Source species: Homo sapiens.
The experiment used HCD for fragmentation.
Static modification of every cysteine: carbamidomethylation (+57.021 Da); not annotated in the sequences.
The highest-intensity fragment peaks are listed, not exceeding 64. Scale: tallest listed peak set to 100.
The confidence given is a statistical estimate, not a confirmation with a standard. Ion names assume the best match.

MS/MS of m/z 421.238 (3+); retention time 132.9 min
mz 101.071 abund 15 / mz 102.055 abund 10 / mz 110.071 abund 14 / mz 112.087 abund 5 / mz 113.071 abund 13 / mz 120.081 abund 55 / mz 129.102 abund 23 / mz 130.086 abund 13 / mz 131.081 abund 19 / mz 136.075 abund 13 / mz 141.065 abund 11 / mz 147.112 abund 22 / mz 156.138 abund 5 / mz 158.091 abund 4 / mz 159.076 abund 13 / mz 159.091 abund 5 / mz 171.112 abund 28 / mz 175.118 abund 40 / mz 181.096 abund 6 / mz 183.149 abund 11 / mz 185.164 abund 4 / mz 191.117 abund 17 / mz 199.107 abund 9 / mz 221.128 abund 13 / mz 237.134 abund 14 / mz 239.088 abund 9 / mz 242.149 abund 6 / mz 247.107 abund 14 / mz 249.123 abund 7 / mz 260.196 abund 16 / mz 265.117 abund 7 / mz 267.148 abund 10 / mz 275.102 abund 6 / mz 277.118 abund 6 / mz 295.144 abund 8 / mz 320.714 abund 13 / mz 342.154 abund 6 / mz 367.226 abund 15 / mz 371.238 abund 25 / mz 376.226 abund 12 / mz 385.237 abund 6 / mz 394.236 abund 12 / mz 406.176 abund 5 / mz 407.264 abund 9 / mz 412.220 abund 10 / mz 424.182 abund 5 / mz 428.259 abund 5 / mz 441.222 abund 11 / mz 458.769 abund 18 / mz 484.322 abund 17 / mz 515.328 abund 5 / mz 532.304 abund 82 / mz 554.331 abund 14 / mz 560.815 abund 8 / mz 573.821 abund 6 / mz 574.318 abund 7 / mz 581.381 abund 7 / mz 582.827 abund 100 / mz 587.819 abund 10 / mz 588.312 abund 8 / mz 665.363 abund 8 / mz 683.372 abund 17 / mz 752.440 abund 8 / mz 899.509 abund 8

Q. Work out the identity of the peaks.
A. y9(2+) at 582.827 | y8(2+) at 532.304 | F immonium at 120.081 | y1 at 175.118 | a2 at 171.112 | y7(2+) at 458.769 | y4 at 484.322 | y5(2+) at 320.714 | int TF-CO at 221.128 | int FF-CO at 267.148 | E immonium at 102.055 | b2 at 199.107 | y6-NH3 at 752.440 | y7-NH3 at 899.509 | int FF at 295.144 | int TF at 249.123 | y9-NH3(2+) at 574.318 | y6(2+) at 385.237 | y9-H2O(2+) at 573.821 | b2-H2O at 181.096 | int FE at 277.118 | R-NH3 immonium at 112.087 | int FFE-H2O at 406.176 | int FFE at 424.182 | y1-NH3 at 158.091

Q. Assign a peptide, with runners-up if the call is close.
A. PTFFERPLVR (99%)